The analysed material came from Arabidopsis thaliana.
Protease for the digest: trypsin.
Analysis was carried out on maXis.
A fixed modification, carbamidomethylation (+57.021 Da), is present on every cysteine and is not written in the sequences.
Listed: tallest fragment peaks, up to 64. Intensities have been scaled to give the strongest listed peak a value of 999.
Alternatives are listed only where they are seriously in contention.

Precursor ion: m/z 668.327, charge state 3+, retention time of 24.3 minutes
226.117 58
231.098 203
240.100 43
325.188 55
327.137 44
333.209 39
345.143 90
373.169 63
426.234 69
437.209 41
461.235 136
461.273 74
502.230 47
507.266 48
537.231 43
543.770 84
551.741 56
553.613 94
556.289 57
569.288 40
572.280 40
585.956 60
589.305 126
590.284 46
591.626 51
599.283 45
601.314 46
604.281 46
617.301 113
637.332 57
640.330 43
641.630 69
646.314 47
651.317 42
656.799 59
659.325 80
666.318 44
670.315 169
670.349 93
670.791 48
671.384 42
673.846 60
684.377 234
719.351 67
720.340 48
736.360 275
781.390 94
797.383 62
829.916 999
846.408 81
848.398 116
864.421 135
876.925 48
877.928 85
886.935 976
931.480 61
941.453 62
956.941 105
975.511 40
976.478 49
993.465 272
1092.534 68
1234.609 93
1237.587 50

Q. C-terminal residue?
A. Lysine, symbol K.

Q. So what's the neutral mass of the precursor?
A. 2001.959 Da, i.e. (m/z − 1.00728) × 3.

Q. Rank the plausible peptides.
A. TENPSQIEQKEEEAGSVK, probability 99%

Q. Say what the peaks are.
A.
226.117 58 ?
231.098 203 b2
240.100 43 ?
325.188 55 ?
327.137 44 ?
333.209 39 y3
345.143 90 b3
373.169 63 ?
426.234 69 PSQI internal
437.209 41 ?
461.235 136 ?
461.273 74 y5
502.230 47 ?
507.266 48 ?
537.231 43 ?
543.770 84 y10-H2O²⁺
551.741 56 ?
553.613 94 y15³⁺
556.289 57 ?
569.288 40 b10-H2O²⁺
572.280 40 ?
585.956 60 ?
589.305 126 ?
590.284 46 ?
591.626 51 y16³⁺
599.283 45 ?
601.314 46 ?
604.281 46 ?
617.301 113 y11²⁺
637.332 57 ?
640.330 43 ?
641.630 69 ?
646.314 47 ?
651.317 42 ?
656.799 59 ?
659.325 80 ?
666.318 44 ?
670.315 169 ?
670.349 93 ?
670.791 48 ?
671.384 42 ?
673.846 60 y12²⁺
684.377 234 ?
719.351 67 y7
720.340 48 ?
736.360 275 ?
781.390 94 y14²⁺
797.383 62 ?
829.916 999 y15²⁺
846.408 81 ?
848.398 116 y8
864.421 135 ?
876.925 48 ?
877.928 85 y16-H2O²⁺
886.935 976 y16²⁺
931.480 61 ?
941.453 62 ?
956.941 105 ?
975.511 40 ?
976.478 49 ?
993.465 272 ?
1092.534 68 ?
1234.609 93 ?
1237.587 50 ?